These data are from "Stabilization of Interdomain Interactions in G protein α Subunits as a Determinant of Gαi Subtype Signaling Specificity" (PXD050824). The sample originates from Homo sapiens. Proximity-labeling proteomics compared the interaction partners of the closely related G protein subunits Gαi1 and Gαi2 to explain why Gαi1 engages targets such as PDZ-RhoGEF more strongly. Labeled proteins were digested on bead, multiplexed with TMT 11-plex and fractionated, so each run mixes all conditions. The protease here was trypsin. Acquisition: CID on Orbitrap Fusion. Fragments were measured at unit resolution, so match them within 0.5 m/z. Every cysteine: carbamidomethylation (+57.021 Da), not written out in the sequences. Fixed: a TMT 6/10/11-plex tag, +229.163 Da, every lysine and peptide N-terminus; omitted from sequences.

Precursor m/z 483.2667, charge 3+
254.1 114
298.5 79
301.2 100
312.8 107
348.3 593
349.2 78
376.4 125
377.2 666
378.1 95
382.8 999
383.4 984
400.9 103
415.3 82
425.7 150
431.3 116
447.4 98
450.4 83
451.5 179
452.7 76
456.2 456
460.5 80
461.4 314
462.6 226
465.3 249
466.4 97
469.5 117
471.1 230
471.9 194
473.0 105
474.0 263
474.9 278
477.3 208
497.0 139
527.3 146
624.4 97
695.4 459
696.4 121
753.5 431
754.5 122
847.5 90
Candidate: SHGLEPAAPSPR
ID confidence: high
Formula: C60[13C]4H103N18[15N]O19; Theoretical neutral mass: 1446.7782 Da; Intensity explained: 44%; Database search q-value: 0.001; Source protein: Proline-rich protein 12 (PRR12, Q9ULL5); Protein positions: 856-867
Interpreted peaks:
* 456.2 = y4+
* 527.3 = y5+
* 695.4 = y7+
* 348.3 = y7++
* 469.5 = y9++
* 624.4 = b4+
* 312.8 = b4++
* 753.5 = b5+
* 377.2 = b5++
* 425.7 = b6++
* 461.4 = b7++
* 497.0 = b8++
* 254.1 = y2-H2O+
* 460.5 = y9-H2O++
* 696.4 = y7+ M+1
* 754.5 = b5+ M+1